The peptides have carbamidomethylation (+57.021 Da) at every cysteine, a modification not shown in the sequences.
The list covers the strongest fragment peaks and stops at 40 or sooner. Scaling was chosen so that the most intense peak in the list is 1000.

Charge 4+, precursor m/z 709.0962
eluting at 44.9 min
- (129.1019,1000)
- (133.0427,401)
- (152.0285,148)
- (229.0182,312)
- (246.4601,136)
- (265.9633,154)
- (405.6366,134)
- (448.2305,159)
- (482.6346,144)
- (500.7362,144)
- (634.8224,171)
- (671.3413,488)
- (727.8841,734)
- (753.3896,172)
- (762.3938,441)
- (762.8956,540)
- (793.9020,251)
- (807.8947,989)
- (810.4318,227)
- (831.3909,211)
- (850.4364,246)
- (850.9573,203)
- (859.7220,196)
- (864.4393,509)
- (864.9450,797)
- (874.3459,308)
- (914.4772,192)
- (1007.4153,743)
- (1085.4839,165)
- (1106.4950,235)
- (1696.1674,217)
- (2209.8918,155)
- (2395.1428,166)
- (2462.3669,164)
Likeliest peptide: KKSPSEARQDVDLCLVSSCEYKHP [90%]
PTMs: only the fixed ones
Formula: C119H193N35O41S2
Calculated monoisotopic mass: 2832.3535 Da
Cleavages seen: 6 of 23
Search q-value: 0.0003
From protein: Microtubule-associated protein 1B (MAP1B, P46821)
Labelled peaks: [(129.10, "b2²⁺"), (133.04, "C(cam) immonium"), (671.34, "b12²⁺"), (727.88, "b13²⁺"), (807.89, "b14²⁺"), (859.72, "y22³⁺"), (864.44, "b15²⁺"), (864.95, "b15²⁺ 13C"), (1007.42, "y8"), (1106.50, "y9")]

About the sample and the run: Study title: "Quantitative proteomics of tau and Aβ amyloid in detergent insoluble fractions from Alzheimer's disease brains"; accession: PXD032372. Sample origin: Homo sapiens. Recorded for this sample: material: frontal cortex; clinical group: Alzheimer's disease. Digestion protease: Lys-N. Run on Orbitrap Eclipse, fragmented with HCD.